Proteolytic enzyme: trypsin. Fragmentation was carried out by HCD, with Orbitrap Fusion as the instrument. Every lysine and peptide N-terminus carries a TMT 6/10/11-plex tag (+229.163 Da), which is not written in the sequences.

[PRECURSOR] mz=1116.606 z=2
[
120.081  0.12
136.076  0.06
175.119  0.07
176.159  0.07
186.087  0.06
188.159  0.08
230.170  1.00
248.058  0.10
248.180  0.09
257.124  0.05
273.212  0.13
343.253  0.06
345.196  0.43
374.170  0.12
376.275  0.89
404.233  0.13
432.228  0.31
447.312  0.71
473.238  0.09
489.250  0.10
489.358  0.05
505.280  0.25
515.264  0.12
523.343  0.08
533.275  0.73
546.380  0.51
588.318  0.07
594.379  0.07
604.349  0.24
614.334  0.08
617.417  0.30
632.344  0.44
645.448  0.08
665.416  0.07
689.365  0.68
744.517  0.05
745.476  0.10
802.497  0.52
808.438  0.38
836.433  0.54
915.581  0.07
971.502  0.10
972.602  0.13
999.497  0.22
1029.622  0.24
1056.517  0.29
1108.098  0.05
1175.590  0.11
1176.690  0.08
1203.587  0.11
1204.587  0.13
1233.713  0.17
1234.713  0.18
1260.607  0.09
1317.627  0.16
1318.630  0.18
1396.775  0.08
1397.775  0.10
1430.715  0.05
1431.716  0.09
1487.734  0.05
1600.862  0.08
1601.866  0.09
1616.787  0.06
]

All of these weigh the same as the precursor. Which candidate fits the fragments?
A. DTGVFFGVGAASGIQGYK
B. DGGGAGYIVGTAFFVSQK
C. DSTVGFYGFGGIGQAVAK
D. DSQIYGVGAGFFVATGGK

It is C, DSTVGFYGFGGIGQAVAK. Compare the matched b and y ions: 2 for A, 2 for B, 26 for C and 5 for D.

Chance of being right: 99%
Peak labels: 120.081 -> imm F; 136.076 -> imm Y; 186.087 -> internal GQ; 230.170 -> intact tag; 257.124 -> internal GQA; 345.196 -> b1; 376.275 -> y1; 404.233 -> a2; 432.228 -> b2; 447.312 -> y2; 505.280 -> a3; 515.264 -> b3-18; 533.275 -> b3; 546.380 -> y3; 604.349 -> a4; 614.334 -> b4-18; 617.417 -> y4; 632.344 -> b4; 689.365 -> b5; 745.476 -> y5; 802.497 -> y6; 808.438 -> a6; 836.433 -> b6; 915.581 -> y7; 971.502 -> a7; 972.602 -> y8; 999.497 -> b7; 1029.622 -> y9; 1056.517 -> b8; 1108.098 -> p-17^2; 1175.590 -> a9; 1176.690 -> y10; 1203.587 -> b9; 1204.587 -> b9 M+1; 1233.713 -> y11; 1234.713 -> y11 M+1; 1260.607 -> b10; 1317.627 -> b11; 1318.630 -> b11 M+1; 1396.775 -> y12; 1397.775 -> y12 M+1; 1430.715 -> b12; 1487.734 -> b13; 1600.862 -> y14; 1601.866 -> y14 M+1